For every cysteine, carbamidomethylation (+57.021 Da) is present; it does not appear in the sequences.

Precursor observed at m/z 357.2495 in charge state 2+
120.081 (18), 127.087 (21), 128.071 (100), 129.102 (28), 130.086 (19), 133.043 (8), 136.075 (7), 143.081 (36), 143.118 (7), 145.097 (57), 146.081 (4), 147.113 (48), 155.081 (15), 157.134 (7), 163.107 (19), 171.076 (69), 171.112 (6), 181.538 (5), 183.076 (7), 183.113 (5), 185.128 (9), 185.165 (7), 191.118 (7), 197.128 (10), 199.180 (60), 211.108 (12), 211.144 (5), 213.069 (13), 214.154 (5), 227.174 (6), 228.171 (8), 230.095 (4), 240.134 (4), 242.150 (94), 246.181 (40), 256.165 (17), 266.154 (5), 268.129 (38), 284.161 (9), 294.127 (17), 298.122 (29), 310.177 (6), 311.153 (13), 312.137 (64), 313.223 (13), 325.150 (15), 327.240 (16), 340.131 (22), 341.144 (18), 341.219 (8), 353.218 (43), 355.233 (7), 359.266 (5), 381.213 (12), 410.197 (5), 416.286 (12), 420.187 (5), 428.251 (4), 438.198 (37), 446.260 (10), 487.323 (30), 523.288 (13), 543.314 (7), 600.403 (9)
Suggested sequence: IIAGLVK - very strong
Theoretical neutral mass: 712.4847 Da | Backbone bonds with an ion: 6 of 6 | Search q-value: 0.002 | Order taken from the database: none
Marked peaks:
120.081 18 ?
127.087 21 ?
128.071 100 ?
129.102 28 y1-H2O
130.086 19 y1-NH3
133.043 8 ?
136.075 7 ?
143.081 36 ?
143.118 7 ?
145.097 57 ?
146.081 4 ?
147.113 48 y1
155.081 15 ?
157.134 7 ?
163.107 19 ?
171.076 69 ?
171.112 6 ?
181.538 5 ?
183.076 7 ?
183.113 5 ?
185.128 9 ?
185.165 7 ?
191.118 7 ?
197.128 10 ?
199.180 60 a2
211.108 12 ?
211.144 5 ?
213.069 13 ?
214.154 5 ?
227.174 6 b2
228.171 8 y2-H2O
230.095 4 ?
240.134 4 ?
242.150 94 ?
246.181 40 y2
256.165 17 ?
266.154 5 ?
268.129 38 ?
284.161 9 ?
294.127 17 ?
298.122 29 ?
310.177 6 ?
311.153 13 ?
312.137 64 ?
313.223 13 ?
325.150 15 ?
327.240 16 a4
340.131 22 ?
341.144 18 ?
341.219 8 ?
353.218 43 ?
355.233 7 b4
359.266 5 y3
381.213 12 ?
410.197 5 ?
416.286 12 y4
420.187 5 ?
428.251 4 ?
438.198 37 ?
446.260 10 ?
487.323 30 y5
523.288 13 ?
543.314 7 ?
600.403 9 y6

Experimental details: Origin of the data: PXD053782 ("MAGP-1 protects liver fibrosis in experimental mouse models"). The sample originates from Mus musculus. Sample details: material: liver extracellular matrix scaffold; genotype: wild type (Mfap2+/+ littermate); treatment: carbon tetrachloride (CCl4) injection; time: 8 weeks of CCl4; extract: decellularized insoluble matrix, in-solution digest. The proteins underwent trypsin digestion. Peptides were fragmented with HCD and the spectra were recorded on LTQ Orbitrap Elite.